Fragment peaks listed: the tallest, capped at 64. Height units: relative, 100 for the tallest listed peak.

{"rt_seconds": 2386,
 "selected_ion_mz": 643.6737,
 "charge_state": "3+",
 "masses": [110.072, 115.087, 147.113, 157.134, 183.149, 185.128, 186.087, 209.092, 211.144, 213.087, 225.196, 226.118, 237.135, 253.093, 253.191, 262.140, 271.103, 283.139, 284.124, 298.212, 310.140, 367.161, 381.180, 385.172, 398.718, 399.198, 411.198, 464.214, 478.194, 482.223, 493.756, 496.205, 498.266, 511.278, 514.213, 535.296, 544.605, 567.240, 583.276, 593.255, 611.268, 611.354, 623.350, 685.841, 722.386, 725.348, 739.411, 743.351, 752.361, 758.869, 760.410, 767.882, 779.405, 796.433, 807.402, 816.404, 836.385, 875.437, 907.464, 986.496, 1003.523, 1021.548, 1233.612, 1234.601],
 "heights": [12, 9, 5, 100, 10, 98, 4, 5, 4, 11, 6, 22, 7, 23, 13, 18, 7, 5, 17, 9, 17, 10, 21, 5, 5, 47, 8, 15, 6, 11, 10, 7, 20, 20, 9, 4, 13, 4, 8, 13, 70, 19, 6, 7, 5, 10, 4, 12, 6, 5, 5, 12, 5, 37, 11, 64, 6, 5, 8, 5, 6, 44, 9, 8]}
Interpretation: ALLPPDATEPQGQLVHDK
Confidence: high, 99%
Modifications: none
Chemical formula: C85H137N23O28
Calculated mass: 1928.0003 Da
Backbone bonds with an ion: 11 of 17
Protein match: Carbonyl reductase [NADPH] 3 (CBR3, O75828)
Location: 255-272
Species: Homo sapiens
Explained peaks:
immonium H: 110.072
y1: 147.113
a2: 157.134
int. LP-CO: 183.149
b2: 185.128
int. QG: 186.087
int. LP: 211.144
int. PD: 213.087
int. PQ: 226.118
int. VH: 237.135
int. HD: 253.093
y2: 262.140
int. PQG: 283.139
int. PDA: 284.124
b3: 298.212
int. PPD: 310.140
int. PDAT: 385.172
y7++: 398.718
y3: 399.198
int. PQGQ: 411.198
int. PPDAT: 482.223
y4: 498.266
y9++: 511.278
int. PDATE: 514.213
y15+++: 544.605
int. PPDATE: 611.268
y5: 611.354
int. PQGQLV: 623.350
y6-NH3: 722.386
y6: 739.411
y14-H2O++: 758.869
y14++: 767.882
y7-NH3: 779.405
y7: 796.433
y15-H2O++: 807.402
y15++: 816.404
y8-NH3: 907.464
y9-H2O: 1003.523
y9: 1021.548
y11-H2O: 1233.612
y11-NH3: 1234.601

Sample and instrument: The sample comes from Homo sapiens. Ions fragmented via HCD.